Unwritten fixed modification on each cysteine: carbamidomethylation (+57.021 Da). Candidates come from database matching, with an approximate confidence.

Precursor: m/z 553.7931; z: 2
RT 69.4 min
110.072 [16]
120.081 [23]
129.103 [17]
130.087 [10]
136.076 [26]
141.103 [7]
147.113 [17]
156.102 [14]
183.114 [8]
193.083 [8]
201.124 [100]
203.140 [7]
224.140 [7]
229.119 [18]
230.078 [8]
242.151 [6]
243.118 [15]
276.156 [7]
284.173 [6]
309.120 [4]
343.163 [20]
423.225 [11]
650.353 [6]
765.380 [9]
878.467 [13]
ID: DILDNLFEK [99%]
Modified residues: none | Chemical formula: C50H79N11O17 | Mass error: +5.5 ppm | Cleavages seen: 6 of 8 | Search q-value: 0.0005 | From protein: Amyloid beta A4 precursor protein-binding family B member 1-interacting protein (APBB1IP, F6WE40) | Residues: 348-356
Peak annotations: {"147.113": "y1 +K", "276.156": "y2 +E", "423.225": "y3 +F", "650.353": "y5 +NL", "765.380": "y6 +D", "878.467": "y7 +L", "229.119": "b2 +DI", "129.103": "y1-H2O", "130.087": "y1-NH3", "201.124": "a2", "230.078": "int(DN)", "343.163": "int(LDN)", "120.081": "immonium F"}

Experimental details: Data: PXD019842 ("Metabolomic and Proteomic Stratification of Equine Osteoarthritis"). Organism: Equus caballus. Experimental condition: material: synovial fluid; extract: ProteoMiner depleted. The protease here was trypsin. MS used: Q Exactive.